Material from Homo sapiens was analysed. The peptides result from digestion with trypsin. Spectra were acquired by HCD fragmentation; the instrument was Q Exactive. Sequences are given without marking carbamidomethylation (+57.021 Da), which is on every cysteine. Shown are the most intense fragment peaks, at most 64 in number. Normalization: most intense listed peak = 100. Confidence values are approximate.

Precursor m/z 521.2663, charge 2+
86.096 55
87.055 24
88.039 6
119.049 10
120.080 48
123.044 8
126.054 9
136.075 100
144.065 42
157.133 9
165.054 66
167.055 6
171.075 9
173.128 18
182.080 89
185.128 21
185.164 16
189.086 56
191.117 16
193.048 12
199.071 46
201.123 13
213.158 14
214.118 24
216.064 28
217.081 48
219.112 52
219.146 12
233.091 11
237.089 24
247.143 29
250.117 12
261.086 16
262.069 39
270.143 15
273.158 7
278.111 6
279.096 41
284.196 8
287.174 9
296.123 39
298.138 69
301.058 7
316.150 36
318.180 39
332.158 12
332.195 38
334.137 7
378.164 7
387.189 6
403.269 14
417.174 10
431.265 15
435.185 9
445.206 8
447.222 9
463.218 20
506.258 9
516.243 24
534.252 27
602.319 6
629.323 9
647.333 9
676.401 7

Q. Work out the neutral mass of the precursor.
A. In daltons, 1040.518, from (m/z − 1.00728) × 2.

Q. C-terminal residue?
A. Tyrosine (Y)

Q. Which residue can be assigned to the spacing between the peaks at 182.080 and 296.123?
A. Subtraction gives 114.043, which matches the residue mass of asparagine (N) (114.043).

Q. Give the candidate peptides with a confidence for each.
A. DTVFALVNY (firm, 99%)

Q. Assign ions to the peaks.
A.
ion	m/z
y_1	182.080
y_2	296.123
b_2	217.081
b_3	316.150
b_4	463.218
b_5	534.252
b_6	647.333
y_2-H2O	278.111
y_2-NH3	279.096
y_3-NH3	378.164
b_2-H2O	199.071
b_3-H2O	298.138
b_4-H2O	445.206
b_5-H2O	516.243
b_6-H2O	629.323
a_1	88.039
a_2	189.086
a_5	506.258
internal AL-CO	157.133
internal TV-CO	173.128
internal AL	185.128
internal LV-CO	185.164
internal FA-CO	191.117
internal TV	201.123
internal LV	213.158
internal VN	214.118
internal FA	219.112
internal VF-CO	219.146
internal VF	247.143
internal ALV	284.196
internal VFA	318.180
internal FAL	332.195
internal VFAL	431.265
Imm-L/I	86.096
Imm-N	87.055
Imm-F	120.080
Imm-Y	136.075